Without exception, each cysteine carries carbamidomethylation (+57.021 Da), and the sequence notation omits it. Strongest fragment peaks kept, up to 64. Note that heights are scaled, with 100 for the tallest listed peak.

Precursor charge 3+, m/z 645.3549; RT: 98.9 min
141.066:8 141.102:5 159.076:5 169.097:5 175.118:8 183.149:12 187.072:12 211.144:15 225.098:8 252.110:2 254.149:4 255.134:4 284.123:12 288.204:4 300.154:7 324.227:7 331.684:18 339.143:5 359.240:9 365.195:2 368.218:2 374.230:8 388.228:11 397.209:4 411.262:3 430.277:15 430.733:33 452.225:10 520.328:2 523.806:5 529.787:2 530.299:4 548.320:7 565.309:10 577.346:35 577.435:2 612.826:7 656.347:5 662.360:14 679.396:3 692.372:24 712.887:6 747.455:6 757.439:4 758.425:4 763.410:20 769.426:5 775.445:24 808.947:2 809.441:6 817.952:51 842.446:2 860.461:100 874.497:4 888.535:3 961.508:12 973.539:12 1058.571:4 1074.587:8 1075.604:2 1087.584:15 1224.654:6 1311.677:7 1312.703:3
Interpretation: ADLPLLSHNLPADFAALR
ID confidence: 0.99
Alternatives: none in contention
Precursor error: +0.4 ppm; Bond coverage: 16 of 17; Protein match: Threonine synthase (thrC, P00934); Species: Escherichia coli; Order not fixed by the main ion series: A1-D2
Peaks accounted for: 141.102 (int. PA-CO) | 159.076 (a2) | 169.097 (int. PA) | 175.118 (y1) | 183.149 (int. LP-CO) | 187.072 (b2) | 211.144 (int. LP) | 225.098 (int. SH) | 252.110 (int. HN) | 284.123 (int. PAD) | 288.204 (y2) | 300.154 (b3) | 324.227 (int. LPL) | 339.143 (int. SHN) | 359.240 (y3) | 365.195 (int. HNL) | 397.209 (b4) | 411.262 (int. PLLS) | 430.277 (y4) | 430.733 (y8^2) | 452.225 (int. LSHN) | 548.320 (int. PLLSH) | 577.346 (y5) | 612.826 (y11^2) | 656.347 (y12^2) | 662.360 (int. PLLSHN) | 692.372 (y6) | 712.887 (y13^2) | 763.410 (y7) | 769.426 (y14^2) | 808.947 (y15-H2O^2) | 809.441 (y15-NH3^2) | 817.952 (y15^2) | 842.446 (y8-H2O) | 860.461 (y8) | 874.497 (y16^2) | 961.508 (b9) | 973.539 (y9) | 1074.587 (b10) | 1087.584 (y10) | 1224.654 (y11) | 1311.677 (y12)

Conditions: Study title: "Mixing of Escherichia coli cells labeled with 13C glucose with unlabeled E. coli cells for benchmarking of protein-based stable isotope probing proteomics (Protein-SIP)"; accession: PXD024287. Organism: Escherichia coli. Sample details: strain: K-12; material: cell pellet; medium: M9 minimal medium with glucose. Enzyme used for proteolysis: trypsin. The mass spectrometer used was Q Exactive Plus, with HCD as the fragmentation method.